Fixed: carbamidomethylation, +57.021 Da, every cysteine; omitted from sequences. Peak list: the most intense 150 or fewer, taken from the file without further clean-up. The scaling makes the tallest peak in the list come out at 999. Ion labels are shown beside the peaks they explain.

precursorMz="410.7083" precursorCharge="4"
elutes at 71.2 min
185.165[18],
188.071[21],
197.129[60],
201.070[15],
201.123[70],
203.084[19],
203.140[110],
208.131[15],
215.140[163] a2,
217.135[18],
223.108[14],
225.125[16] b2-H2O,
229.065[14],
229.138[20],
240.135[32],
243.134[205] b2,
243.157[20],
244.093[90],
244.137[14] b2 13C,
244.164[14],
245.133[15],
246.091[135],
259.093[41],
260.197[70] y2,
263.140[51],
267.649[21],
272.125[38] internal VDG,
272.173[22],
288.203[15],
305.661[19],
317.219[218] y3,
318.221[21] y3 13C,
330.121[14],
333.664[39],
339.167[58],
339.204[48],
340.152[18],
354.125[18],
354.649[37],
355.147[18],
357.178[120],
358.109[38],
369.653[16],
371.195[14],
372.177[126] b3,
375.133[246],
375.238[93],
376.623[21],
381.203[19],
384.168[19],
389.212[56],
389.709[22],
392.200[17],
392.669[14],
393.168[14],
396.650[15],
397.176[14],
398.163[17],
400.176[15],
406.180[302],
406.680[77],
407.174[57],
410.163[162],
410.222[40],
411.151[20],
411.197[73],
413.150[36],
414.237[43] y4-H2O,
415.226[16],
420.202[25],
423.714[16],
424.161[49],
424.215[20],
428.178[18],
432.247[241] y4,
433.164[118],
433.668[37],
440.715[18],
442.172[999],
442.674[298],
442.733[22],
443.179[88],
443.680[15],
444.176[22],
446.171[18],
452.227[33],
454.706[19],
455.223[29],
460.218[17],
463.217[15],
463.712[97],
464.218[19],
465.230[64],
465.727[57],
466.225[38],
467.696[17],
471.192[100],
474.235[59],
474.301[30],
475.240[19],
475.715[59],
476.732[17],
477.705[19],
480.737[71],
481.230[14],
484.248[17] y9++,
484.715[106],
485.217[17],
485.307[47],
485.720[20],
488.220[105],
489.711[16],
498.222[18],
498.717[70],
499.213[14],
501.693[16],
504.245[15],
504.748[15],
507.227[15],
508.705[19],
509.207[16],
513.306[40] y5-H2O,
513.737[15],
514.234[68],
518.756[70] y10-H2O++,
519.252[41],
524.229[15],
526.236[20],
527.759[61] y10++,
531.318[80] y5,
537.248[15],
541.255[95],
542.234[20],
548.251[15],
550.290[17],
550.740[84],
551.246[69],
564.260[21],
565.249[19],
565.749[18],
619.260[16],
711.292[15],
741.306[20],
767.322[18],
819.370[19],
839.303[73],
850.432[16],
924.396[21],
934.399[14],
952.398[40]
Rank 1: LEEITSGDLIVDGLK with a calcium ion in place of two protons (+37.947 Da) (unlocalised), probability 90%
Precursor neutral mass: 1638.804 Da

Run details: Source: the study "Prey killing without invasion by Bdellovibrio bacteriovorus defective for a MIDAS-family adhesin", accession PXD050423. Cleavage enzyme: trypsin. How were the spectra acquired? On Q Exactive, using HCD.